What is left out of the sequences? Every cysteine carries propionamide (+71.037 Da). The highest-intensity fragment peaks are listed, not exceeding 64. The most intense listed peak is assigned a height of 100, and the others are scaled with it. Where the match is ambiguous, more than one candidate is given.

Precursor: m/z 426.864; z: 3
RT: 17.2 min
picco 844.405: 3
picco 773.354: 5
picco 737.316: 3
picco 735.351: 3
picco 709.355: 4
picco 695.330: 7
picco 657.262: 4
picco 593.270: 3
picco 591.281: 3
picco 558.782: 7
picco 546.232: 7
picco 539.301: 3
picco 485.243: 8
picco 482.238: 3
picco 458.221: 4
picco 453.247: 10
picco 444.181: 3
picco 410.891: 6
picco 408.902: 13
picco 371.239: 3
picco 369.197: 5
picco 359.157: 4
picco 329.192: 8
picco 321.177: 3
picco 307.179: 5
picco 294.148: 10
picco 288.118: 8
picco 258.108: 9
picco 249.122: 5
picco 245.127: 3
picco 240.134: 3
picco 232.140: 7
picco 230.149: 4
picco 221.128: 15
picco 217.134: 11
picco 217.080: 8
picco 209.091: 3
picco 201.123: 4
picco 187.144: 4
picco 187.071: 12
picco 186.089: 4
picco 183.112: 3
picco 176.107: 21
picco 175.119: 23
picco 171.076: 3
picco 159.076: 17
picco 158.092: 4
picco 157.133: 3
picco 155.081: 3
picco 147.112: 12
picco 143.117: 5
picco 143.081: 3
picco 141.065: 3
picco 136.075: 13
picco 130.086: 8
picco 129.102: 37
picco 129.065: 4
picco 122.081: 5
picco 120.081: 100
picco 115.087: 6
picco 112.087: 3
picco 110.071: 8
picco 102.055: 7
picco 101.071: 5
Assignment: FTDAAVQHDM(+15.99)K [near certain, 99%]
Intensity explained: 47%
Backbone bonds with an ion: 7 of 10
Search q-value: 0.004
Measured neutral mass: 1277.570 Da
Order not shown by the fragments: F1-T2, V6-Q7, H8-D9
Peaks accounted for: 147.112 [y1] | 294.148 [y2] | 546.232 [y4] | 773.354 [y6] | 844.405 [y7] | 458.221 [y8++] | 249.122 [b2] | 129.102 [y1-H2O] | 130.086 [y1-NH3] | 230.149 [y2-CH4SO] | 482.238 [y4-CH4SO] | 657.262 [y5-NH3] | 221.128 [a2] | 258.108 [int. DAA] | 288.118 [int. TDA] | 359.157 [int. TDAA] | 101.071 [imm. Q] | 110.071 [imm. H] | 120.081 [imm. F]

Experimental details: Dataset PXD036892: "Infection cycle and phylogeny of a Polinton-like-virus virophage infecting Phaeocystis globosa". Sample conditions: method: Q Exactive HF. Protease used: trypsin. Spectra were acquired by HCD fragmentation.